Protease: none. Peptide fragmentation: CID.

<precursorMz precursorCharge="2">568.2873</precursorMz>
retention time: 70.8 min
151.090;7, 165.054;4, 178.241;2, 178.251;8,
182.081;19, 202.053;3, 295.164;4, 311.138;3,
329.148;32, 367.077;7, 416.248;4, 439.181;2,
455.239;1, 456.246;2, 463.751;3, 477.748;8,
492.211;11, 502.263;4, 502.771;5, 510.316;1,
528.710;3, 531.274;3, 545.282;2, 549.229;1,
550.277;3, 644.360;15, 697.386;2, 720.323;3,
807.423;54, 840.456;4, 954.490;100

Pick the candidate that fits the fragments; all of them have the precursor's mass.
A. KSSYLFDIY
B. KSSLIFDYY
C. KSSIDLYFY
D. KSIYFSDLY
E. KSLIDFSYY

C. The number of matched b and y ions is 4 for A, 5 for B, 10 for C, 4 for D and 3 for E.

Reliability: 0.99
Ion assignments:
y1	182.081
y2-H2O	311.138
y2	329.148
b4	416.248
b8++	477.748
y3	492.211
b5	531.274
b6	644.360
y5	720.323
b7	807.423
b8	954.490